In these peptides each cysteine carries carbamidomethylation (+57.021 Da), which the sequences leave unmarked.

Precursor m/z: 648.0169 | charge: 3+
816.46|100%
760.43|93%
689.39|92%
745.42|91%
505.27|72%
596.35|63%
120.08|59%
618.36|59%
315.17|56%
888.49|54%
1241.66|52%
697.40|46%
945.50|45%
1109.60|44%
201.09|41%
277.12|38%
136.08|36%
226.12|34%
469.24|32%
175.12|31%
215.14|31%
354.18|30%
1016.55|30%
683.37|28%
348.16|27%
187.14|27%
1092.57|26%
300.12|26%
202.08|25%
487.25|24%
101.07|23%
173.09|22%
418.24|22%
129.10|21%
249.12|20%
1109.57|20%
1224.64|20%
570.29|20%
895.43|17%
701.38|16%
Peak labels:
175.12,y1 +R
418.24,y4 +SVG
505.27,y5 +S
618.36,y6 +L
689.39,y7 +A
760.43,y8 +A
888.49,y9 +Q
1016.55,y10 +Q
1241.66,y12 +PQ
215.14,b2 +IT
487.25,b6
701.38,b8 +LT
1224.64,y12-17
469.24,b6-18
683.37,b8-18
187.14,a2
202.08,internal GSG
226.12,internal PQ
354.18,internal PQQ
101.07,immonium Q
Call: ITGSGALTPQQQAALSSVGR
Match confidence: 98%
Modifications: none
Chemical formula: C81H140N26O29
Calculated monoisotopic mass: 1941.0280 Da
Source protein: NAD-dependent epimerase/dehydratase domain-containing protein (Tb04.2L9.850, Q581S7)
Organism: Trypanosoma brucei
Measured neutral mass: 1941.029 Da
Stretches of unproven order: I1-T2, G3-A6, L7-T8, P9-Q10, S17-G19

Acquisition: The sample comes from Trypanosoma brucei. Sample details: material: cells; time: bloodstream form. The protease used was trypsin. Instrument = Q Exactive. The software merged each recognised isotope cluster into one peak at charge 1.